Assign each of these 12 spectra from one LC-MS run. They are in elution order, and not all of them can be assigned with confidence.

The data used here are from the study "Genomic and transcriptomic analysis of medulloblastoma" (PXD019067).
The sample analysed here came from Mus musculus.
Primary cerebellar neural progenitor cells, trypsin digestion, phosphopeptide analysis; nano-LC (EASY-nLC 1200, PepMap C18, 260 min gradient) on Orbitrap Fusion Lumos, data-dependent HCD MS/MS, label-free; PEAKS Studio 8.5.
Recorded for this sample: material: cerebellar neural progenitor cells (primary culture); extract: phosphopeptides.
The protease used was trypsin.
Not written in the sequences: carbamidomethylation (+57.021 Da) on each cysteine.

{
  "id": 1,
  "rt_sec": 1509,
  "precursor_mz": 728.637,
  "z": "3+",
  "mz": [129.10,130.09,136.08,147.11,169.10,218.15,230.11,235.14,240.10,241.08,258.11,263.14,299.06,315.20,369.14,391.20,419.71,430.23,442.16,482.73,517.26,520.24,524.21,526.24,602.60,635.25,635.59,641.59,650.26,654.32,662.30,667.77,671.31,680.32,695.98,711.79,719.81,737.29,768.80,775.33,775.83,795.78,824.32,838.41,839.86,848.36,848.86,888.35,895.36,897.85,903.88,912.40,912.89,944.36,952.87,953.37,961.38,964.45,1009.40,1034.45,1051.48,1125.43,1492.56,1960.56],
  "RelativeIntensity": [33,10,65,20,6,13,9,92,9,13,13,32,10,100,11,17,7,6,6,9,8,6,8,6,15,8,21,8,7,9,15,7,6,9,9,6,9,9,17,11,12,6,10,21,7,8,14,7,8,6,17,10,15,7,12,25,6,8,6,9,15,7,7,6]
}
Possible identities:
- YVQEQDSGQSGS[Phospho]PSHSDPAK: 98%
Intensity explained: 74%
Backbone bonds with an ion: 12 of 19
Explained peaks: y1-H2O 129.10; y1-NH3 130.09; Y immonium 136.08; y1 147.11; int PA 169.10; y2 218.15; int QE-CO 230.11; a2 235.14; int QE-H2O 240.10; int QE 258.11; b2 263.14; y3 315.20; b3 391.20; y8 2+ 419.71; y4 430.23; y10-H3PO4 2+ 482.73; y5 517.26; b4 520.24; int PSHSD 524.21; y11-H3PO4 2+ 526.24; y6 654.32; y14-H3PO4 2+ 662.30; y13 2+ 667.77; precursor-H3PO4 3+ 695.98; y15-H3PO4 2+ 719.81; y15 2+ 768.80; y16-NH3 2+ 824.32; y8 838.41; y17-H3PO4 2+ 848.36; y17-H3PO4 2+ 13C 848.86; y17-H2O 2+ 888.35; y18-H3PO4 2+ 912.40; y18-H3PO4 2+ 13C 912.89; y18-NH3 2+ 952.87; y18-NH3 2+ 13C 953.37; y18 2+ 961.38; y10-H3PO4 964.45; y11-H3PO4 1051.48

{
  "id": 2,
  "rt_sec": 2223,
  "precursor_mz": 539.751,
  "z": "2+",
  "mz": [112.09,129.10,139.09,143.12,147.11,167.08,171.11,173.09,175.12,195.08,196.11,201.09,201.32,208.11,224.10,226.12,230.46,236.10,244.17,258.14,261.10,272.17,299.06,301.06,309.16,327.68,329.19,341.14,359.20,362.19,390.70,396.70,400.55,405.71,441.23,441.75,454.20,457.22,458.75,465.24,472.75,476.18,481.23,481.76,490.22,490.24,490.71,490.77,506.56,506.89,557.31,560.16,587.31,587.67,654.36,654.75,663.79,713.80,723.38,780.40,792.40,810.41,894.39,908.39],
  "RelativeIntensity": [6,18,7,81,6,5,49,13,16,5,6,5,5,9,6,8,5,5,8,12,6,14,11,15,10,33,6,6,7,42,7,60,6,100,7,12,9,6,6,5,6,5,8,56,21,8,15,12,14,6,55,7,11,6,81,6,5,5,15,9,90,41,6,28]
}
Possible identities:
- AVSS[Phospho]PPTSPR: 99%
Intensity explained: 51%
Backbone bonds with an ion: 7 of 9
Protein match: Signal recognition particle subunit SRP72 (Srp72, F8VQC1)
Explained peaks: R-NH3 immonium 112.09; a2 143.12; b2 171.11; y1 175.12; b3 258.14; y2 272.17; y6 2+ 327.68; y3 359.20; y7-H3PO4 2+ 362.19; y8-H3PO4 2+ 405.71; precursor-H3PO4 2+ 490.77; y5 557.31; y6 654.36; y7-H3PO4 723.38; y8-H3PO4 810.41; y8 908.39

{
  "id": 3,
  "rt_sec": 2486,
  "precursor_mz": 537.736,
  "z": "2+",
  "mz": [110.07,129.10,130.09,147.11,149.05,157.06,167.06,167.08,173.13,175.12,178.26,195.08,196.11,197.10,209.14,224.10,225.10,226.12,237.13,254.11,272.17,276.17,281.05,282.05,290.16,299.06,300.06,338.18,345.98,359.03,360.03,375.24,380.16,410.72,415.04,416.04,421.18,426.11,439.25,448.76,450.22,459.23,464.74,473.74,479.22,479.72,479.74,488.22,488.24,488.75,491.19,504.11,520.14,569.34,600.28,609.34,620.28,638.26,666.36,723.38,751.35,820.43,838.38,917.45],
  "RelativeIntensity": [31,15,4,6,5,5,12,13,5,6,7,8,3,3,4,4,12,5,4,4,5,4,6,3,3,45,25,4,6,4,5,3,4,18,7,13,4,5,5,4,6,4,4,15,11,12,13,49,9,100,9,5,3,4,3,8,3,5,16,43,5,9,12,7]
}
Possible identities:
- SS[Phospho]PGGAYVTR: 65%
- S[Phospho]SPGGAYVTR: 35%
Localization is not certain.
Protein match: Vimentin (Vim, P20152)
Explained peaks, taking the likeliest candidate: b2-H3PO4 157.06; y1 175.12; b3-H3PO4 254.11; y2 276.17; y3 375.24; y8 2+ 410.72; precursor-H3PO4 2+ 488.75; y5 609.34; y6 666.36; y7 723.38; y8 820.43

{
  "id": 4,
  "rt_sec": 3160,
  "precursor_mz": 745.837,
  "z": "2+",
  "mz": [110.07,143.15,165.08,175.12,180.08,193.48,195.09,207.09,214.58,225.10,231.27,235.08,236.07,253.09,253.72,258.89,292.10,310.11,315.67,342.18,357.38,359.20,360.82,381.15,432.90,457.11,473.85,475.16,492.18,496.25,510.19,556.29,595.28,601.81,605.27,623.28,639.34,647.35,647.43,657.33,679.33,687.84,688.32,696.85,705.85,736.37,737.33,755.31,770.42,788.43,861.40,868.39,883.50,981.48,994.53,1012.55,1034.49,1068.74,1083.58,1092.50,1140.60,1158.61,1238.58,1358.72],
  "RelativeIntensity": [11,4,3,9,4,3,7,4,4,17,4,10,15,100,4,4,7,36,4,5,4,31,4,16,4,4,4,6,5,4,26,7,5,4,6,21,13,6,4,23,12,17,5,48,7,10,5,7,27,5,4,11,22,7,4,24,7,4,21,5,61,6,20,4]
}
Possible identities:
- DHGAEIITQS[Phospho]PSR: 95%
Intensity explained: 80%
Backbone bonds with an ion: 9 of 12
Protein match: Microtubule-associated protein 2 (Map2, P20357)
Explained peaks: H immonium 110.07; y1 175.12; int HG 195.09; a2 225.10; b2-H2O 235.08; b2 253.09; b3-H2O 292.10; b3 310.11; y3-NH3 342.18; y3 359.20; b4 381.15; b5-H2O 492.18; b5 510.19; y5-H3PO4 556.29; a6 595.28; b6-H2O 605.27; b6 623.28; y12-H3PO4 2+ 639.34; y6-H3PO4 657.33; y12 2+ 688.32; precursor-H3PO4 2+ 696.85; b7 736.37; precursor-NH3 2+ 737.33; y6 755.31; y7-H3PO4 770.42; y7 868.39; y8-H3PO4 883.50; y8 981.48; y9-H3PO4 1012.55; b10-H3PO4 1034.49; y10-H3PO4 1083.58; y9-H2O 1092.50; y11-H3PO4 1140.60; y11 1238.58

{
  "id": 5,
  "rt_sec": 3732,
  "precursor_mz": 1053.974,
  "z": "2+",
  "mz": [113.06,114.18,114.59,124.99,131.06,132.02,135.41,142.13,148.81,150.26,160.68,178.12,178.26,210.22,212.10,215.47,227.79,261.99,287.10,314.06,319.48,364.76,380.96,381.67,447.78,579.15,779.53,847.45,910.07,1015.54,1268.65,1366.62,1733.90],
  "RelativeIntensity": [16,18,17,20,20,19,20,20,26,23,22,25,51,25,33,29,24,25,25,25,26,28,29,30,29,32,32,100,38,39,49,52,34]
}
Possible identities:
- PNNSEQAPSS[Phospho]PAPGTSLSASK: 55%
- PNNSEQAPS[Phospho]SPAPGTSLSASK: 5%
- something else: 40%
Localization is not certain.
Explained peaks, taking the likeliest candidate: b2 212.10; y9 847.45; y11 1015.54; y14-H3PO4 1268.65; y14 1366.62

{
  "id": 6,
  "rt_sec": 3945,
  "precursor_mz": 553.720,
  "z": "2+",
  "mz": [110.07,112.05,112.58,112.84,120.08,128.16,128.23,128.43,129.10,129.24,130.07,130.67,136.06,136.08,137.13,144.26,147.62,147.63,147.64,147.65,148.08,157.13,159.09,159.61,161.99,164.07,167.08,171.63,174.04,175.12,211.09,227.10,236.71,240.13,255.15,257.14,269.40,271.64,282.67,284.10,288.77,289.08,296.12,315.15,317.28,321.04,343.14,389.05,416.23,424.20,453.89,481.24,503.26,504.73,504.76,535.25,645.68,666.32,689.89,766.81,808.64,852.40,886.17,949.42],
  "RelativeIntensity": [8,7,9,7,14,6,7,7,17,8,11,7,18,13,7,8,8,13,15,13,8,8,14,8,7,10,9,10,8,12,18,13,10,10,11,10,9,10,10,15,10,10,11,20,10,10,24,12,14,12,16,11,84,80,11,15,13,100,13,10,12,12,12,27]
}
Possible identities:
- S[Phospho]SWYSSGPR: 55%
- SS[Phospho]WYSSGPR: 45%
Localization is not certain.
Protein match: Spermatogenesis-associated serine-rich protein 2 (Spats2, Q8K1N4)
Explained peaks, taking the likeliest candidate: Y immonium 136.08; W immonium 159.09; y1 175.12; y2-NH3 255.15; b3-H3PO4 343.14; y4 416.23; y5 503.26; precursor-H3PO4 2+ 504.73; y6 666.32; y7 852.40

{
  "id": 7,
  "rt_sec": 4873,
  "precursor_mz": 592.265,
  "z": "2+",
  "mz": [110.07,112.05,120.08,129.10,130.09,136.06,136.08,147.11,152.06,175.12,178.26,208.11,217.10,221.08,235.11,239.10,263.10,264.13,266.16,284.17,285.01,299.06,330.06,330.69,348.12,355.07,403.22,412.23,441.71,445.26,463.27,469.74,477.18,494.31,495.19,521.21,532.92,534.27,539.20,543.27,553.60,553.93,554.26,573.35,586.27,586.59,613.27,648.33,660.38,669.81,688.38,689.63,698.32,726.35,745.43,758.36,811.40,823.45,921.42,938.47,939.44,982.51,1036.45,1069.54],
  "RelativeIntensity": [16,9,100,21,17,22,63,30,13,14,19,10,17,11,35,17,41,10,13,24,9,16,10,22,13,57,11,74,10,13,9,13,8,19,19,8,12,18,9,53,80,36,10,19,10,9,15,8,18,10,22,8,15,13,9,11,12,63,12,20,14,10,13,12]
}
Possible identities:
- FDYS[Phospho]PPLHK: 99%
Intensity explained: 54%
Backbone bonds with an ion: 6 of 8
Protein match: Bcl-2-associated transcription factor 1 (Bclaf1, Q8K019)
Explained peaks: H immonium 110.07; F immonium 120.08; y1-H2O 129.10; y1-NH3 130.09; Y immonium 136.08; y1 147.11; a2 235.11; b2 263.10; y2-H2O 266.16; y2 284.17; y6-H3PO4 2+ 330.69; y7-H3PO4 2+ 412.23; int PPLH 445.26; y8-H3PO4 2+ 469.74; y4 494.31; b4-H3PO4 495.19; precursor-H3PO4 2+ 543.27; y6-H3PO4 660.38; y6 758.36; y7-H3PO4 823.45; y7 921.42; y8-H3PO4 938.47; b8-H3PO4 939.44; y8 1036.45

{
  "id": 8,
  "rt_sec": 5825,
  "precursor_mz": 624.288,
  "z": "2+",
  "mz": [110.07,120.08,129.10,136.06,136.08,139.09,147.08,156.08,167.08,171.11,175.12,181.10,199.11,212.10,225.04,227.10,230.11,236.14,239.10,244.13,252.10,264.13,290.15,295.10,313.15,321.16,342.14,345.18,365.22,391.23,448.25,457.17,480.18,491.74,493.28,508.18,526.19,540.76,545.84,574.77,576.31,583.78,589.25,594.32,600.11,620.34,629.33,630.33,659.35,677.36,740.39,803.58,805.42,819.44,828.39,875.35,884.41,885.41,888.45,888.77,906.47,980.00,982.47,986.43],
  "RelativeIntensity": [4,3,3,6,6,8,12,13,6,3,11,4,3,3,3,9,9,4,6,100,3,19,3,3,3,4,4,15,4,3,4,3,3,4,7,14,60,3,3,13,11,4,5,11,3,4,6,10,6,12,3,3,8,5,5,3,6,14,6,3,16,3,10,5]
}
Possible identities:
- TQT[Phospho]PPLGQTPQ: 99%
Intensity explained: 44%
Backbone bonds with an ion: 5 of 10
Protein match: Eukaryotic translation initiation factor 4 gamma 2 (Eif4g2, Q62448)
Explained peaks: y1 147.08; b2-H2O 212.10; y2-NH3 227.10; b2 230.11; y2 244.13; b3-H3PO4 313.15; y3 345.18; int PPLG 365.22; a4 480.18; int PPLGQ 493.28; b4 508.18; int PPLGQT 594.32; b6-H3PO4 620.34; b7-H3PO4 677.36; y7 740.39; b8-H3PO4 805.42; y8-H2O 819.44; b9-H3PO4 906.47; b9-H2O 986.43

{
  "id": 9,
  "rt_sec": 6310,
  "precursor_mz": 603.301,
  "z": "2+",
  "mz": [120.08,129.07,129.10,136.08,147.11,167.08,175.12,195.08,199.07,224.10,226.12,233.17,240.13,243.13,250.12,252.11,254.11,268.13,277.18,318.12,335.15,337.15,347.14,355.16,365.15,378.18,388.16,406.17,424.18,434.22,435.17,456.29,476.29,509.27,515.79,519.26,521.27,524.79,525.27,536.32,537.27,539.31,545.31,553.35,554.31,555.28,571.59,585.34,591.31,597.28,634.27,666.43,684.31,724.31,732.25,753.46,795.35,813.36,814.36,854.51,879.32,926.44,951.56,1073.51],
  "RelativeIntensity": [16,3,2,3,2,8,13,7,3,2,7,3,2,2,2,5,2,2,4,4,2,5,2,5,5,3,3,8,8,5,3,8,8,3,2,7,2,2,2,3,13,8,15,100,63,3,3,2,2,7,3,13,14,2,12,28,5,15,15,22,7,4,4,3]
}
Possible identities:
- SS[Phospho]PTSLPPLAR: 70%
- S[Phospho]SPTSLPPLAR: 25%
Localization is not certain.
Protein match: Eukaryotic translation initiation factor 4 gamma 3 (Eif4g3, Q80XI3)
Explained peaks, taking the likeliest candidate: y1 175.12; b3-H3PO4 254.11; y5 2+ 277.18; b4-H3PO4 355.16; y4 456.29; y9 2+ 476.29; y5-NH3 536.32; y5 553.35; precursor-H3PO4 2+ 554.31; b6-H3PO4 555.28; y6 666.43; y7 753.46; y8 854.51; y9 951.56

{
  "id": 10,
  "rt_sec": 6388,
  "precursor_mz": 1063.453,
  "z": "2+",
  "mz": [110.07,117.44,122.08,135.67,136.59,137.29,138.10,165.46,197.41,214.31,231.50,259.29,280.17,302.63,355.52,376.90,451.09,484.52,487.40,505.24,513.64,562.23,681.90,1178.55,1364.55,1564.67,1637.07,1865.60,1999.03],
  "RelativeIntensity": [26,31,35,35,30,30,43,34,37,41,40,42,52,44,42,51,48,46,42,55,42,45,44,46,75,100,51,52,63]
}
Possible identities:
- PSS[Phospho]PISLSAEEENAEGEGSR: 45%
- PS[Phospho]SPISLSAEEENAEGEGSR: 15%
- something else: 40%
Localization is not certain.
Explained peaks, taking the likeliest candidate: y5 505.24; b5 562.23; y13 1364.55; y15 1564.67

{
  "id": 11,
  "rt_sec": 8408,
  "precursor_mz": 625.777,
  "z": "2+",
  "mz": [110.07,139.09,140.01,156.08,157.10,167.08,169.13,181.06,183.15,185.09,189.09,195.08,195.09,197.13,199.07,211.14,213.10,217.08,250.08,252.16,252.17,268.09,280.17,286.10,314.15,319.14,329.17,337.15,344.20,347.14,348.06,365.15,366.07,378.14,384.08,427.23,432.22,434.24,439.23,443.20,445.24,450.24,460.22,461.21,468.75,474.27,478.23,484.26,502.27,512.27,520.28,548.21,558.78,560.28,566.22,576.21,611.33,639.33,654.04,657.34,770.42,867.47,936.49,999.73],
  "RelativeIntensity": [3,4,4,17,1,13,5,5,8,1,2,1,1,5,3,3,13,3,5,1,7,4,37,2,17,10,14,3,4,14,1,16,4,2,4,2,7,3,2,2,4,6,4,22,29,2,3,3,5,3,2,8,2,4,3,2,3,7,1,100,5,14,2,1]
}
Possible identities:
- ESS[Phospho]PLPVFTGH: 99%
Intensity explained: 64%
Backbone bonds with an ion: 9 of 10
Protein match: Polynucleotide 5'-hydroxyl-kinase NOL9 (Nol9, Q3TZX8)
Explained peaks: H immonium 110.07; y1 156.08; int PV-CO 169.13; int PL-CO 183.15; a2 189.09; y2-H2O 195.09; int PV 197.13; b2-H2O 199.07; int PL 211.14; y2 213.10; b2 217.08; b3-H3PO4 286.10; y3 314.15; y6 2+ 329.17; int PVF 344.20; b3-H2O 366.07; int S[Phospho]PL 378.14; b3 384.08; y8 2+ 434.24; y4-H2O 443.20; int PVFT 445.24; y4 461.21; y9-H3PO4 2+ 468.75; int PVFTG 502.27; y10-H3PO4 2+ 512.27; y5 560.28; b5-H2O 576.21; y6-H2O 639.33; y6 657.34; y7 770.42; y8 867.47; y9-H3PO4 936.49

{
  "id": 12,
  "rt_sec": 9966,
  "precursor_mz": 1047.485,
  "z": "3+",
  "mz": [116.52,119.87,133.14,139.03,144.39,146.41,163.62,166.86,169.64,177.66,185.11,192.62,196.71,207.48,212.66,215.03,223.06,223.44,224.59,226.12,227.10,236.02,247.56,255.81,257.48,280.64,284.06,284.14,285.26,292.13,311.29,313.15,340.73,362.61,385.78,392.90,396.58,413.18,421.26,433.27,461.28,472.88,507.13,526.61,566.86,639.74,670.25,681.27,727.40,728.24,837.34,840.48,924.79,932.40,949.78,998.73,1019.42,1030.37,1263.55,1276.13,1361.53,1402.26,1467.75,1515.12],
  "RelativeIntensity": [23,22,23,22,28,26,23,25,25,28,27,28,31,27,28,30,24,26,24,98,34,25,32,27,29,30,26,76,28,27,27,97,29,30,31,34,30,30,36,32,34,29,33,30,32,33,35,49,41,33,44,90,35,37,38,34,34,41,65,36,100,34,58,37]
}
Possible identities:
- KPSLVSDLPWEGASPQSPSFSGSEDSGS[Phospho]PK: 45%
- KPSLVSDLPWEGASPQSPSFSGSEDS[Phospho]GSPK: 10%
- something else: 45%
Localization is not certain.
Explained peaks, taking the likeliest candidate: int FSG 292.13; int SPQ 313.15; int PWE 413.18; y6 670.25; y13 2+ 681.27; b7 727.40; y16 2+ 837.34; b8 840.48; y10-H3PO4 932.40; y10 1030.37; y13-H3PO4 1263.55; y13 1361.53; b14 1467.75